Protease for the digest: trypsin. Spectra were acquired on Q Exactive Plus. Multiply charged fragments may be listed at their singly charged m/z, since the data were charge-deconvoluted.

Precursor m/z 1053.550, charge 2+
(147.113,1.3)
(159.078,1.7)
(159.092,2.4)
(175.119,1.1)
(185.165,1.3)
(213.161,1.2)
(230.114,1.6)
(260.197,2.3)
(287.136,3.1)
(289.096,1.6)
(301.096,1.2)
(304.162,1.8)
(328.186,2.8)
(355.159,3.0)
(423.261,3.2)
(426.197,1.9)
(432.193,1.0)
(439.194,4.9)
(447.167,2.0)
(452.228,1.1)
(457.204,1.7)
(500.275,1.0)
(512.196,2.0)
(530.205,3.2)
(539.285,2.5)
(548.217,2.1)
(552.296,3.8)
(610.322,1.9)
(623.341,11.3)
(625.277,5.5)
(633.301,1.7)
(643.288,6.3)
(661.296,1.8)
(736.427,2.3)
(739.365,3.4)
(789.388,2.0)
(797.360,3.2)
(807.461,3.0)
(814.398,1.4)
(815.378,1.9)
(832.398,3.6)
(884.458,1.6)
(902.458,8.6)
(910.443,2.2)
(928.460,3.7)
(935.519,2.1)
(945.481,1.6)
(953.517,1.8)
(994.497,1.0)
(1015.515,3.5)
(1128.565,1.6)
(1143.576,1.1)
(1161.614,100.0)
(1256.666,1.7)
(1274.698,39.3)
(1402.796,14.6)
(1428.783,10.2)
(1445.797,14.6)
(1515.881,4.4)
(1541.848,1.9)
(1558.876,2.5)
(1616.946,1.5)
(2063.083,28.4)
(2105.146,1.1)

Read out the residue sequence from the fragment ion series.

The precursor m/z of 1053.550 at charge 2+ translates to a neutral mass of 2105.085 Da.

Reading from the C-terminal end, the y series starts at water plus a proton (19.018):
y1 147.113: +128.095 = K
y2 260.197: +113.084 = L/I
y3 423.261: +163.064 = Y
y5 623.341: +200.080 = a gap consistent with A + E
y6 736.427: +113.086 = L/I
y7 807.461: +71.034 = A
y8 935.519: +128.058 = Q
y10 1161.614: +226.095 = a gap consistent with E + P
y11 1274.698: +113.084 = L/I
y12 1445.797: +171.099 = K(+43.01)
y13 1558.876: +113.079 = L/I
Beyond the last y ion, up to the whole peptide (MH+): 547.22 = a gap of unknown composition

b series, N-terminal residue first, counted from a proton (1.007):
b2 159.078: +158.071 = a gap consistent with A + S, or G + T
b3 230.114: +71.036 = A
b4 287.136: +57.022 = G
b5 447.167: +160.031 = C(+57.02)
b6 548.217: +101.050 = T
b7 661.296: +113.079 = L/I
b8 832.398: +171.102 = K(+43.01)
b9 945.481: +113.083 = L/I

That gives (158.071 Da)AGC[Carbamidomethyl]TLK[Carbamyl]L(226.095 Da)QAL(200.080 Da)YLK; these steps do not settle the rest. Any L could be I.

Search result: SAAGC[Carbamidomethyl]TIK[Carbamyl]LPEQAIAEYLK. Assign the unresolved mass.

158.071: SA, 158.069 by calculation
226.095: PE, 226.095 by calculation
200.080: AE, 200.080 by calculation
Its calculated mass is 2105.083 Da, and the precursor gives 2105.085.

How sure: 90%
What each peak is: [(147.11, "y1+"), (159.08, "b2+"), (230.11, "b3+"), (260.20, "y2+"), (287.14, "b4+"), (289.10, "internal AGC[Carbamidomethyl]"), (355.16, "internal PEQ"), (423.26, "y3+"), (426.20, "internal PEQA"), (432.19, "internal GC[Carbamidomethyl]TI"), (447.17, "b5+"), (530.21, "b6-H2O+"), (539.29, "internal PEQAI"), (548.22, "b6+"), (610.32, "internal PEQAIA"), (623.34, "y5+"), (633.30, "a7+"), (643.29, "b7-H2O+"), (661.30, "b7+"), (736.43, "y6+"), (807.46, "y7+"), (814.40, "b8-H2O+"), (815.38, "b8-NH3+"), (832.40, "b8+"), (928.46, "b9-NH3+"), (935.52, "y8+"), (945.48, "b9+"), (1161.61, "y10+"), (1274.70, "y11+"), (1428.78, "y12-NH3+"), (1445.80, "y12+"), (1541.85, "y13-NH3+"), (1558.88, "y13+")]